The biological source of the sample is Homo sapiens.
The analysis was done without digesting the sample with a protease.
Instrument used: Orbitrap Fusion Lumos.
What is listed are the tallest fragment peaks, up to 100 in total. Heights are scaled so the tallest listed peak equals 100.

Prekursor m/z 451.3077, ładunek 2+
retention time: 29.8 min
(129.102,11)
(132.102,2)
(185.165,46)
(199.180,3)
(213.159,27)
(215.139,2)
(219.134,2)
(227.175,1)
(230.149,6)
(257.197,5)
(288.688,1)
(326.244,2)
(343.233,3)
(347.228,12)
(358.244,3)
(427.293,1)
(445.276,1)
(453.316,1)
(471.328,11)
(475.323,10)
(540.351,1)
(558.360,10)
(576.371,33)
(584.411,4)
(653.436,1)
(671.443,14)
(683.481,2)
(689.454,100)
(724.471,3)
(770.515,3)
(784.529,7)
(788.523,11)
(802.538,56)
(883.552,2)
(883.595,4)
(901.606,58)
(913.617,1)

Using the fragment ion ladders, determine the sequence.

The precursor ion (m/z 451.3077, charge 2+) has a neutral mass of 900.601 Da.

We read the y series from the C-terminus, starting from water plus a proton (19.018):
y1 132.102: +113.084 = L/I
y2 219.134: +87.032 = S
y3 347.228: +128.094 = K
y4 475.323: +128.095 = K
y5 576.371: +101.048 = T
y6 689.454: +113.083 = L/I
y7 802.538: +113.084 = L/I
MH+ - last y ion: 99.07 = V

b series, N-terminal residue first, counted from a proton (1.007):
b2 213.159: +212.152 = possibly L/I + V
b3 326.244: +113.085 = L/I
b4 427.293: +101.049 = T
b6 683.481: +256.188 = a gap consistent with K + K
b7 770.515: +87.034 = S
Beyond the last b ion, up to the whole peptide (MH+, less water): 113.08 = L/I

VLLTKKSL matches; calculated mass 900.601 Da. The ladders do not distinguish L from I.

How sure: 0.99
Annotated peaks:
y1 +L	132.10
y2 +S	219.13
y3 +K	347.23
y4 +K	475.32
y5 +T	576.37
y5++	288.69
y6 +L	689.45
y7 +L	802.54
b2 +VL	213.16
b3 +L	326.24
b4 +T	427.29
b6 +KK	683.48
b7 +S	770.52
y5-H2O	558.36
y6-H2O	671.44
y7-H2O	784.53
a2	185.17
precursor	901.61
int. LL-CO	199.18
int. LT	215.14
int. LL	227.18
int. TK	230.15
int. KK	257.20
int. LTK	343.23
int. TKK	358.24
int. TKKS	445.28
int. LTKK	471.33